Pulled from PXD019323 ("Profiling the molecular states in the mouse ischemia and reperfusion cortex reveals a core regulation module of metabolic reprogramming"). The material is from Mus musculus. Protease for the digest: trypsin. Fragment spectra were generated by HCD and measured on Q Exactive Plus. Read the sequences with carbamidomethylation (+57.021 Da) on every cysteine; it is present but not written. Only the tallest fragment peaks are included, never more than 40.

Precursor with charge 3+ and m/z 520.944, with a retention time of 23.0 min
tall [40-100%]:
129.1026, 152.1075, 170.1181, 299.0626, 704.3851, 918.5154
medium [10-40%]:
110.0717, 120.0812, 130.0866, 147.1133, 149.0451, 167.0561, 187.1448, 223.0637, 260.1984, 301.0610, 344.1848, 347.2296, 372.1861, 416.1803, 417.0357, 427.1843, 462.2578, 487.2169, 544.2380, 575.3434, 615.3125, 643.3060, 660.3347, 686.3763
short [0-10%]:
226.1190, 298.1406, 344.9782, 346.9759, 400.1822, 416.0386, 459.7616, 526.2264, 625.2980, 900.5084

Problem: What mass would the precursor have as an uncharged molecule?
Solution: 1559.810 Da [(m/z − 1.00728) × 3].

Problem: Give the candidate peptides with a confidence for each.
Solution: DKGDAGVK[hydroxyisobutyryl]ELDSLK (0.90)

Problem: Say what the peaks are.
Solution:
  147.1133 y1
  260.1984 y2
  347.2296 y3
  462.2578 y4
  575.3434 y5
  704.3851 y6
  918.5154 y7
  459.7616 y7^2
  416.1803 b4
  487.2169 b5
  544.2380 b6
  643.3060 b7
  129.1026 y1-18
  130.0866 y1-17
  686.3763 y6-18
  344.1848 y6-17^2
  900.5084 y7-18
  226.1190 b2-18
  526.2264 b6-18
  625.2980 b7-18
  615.3125 a7
  372.1861 int KGDA

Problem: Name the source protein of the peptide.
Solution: D-beta-hydroxybutyrate dehydrogenase, mitochondrial (Bdh1, Q80XN0), residues 90 to 103.

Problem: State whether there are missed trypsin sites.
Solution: The count is 1, after K2.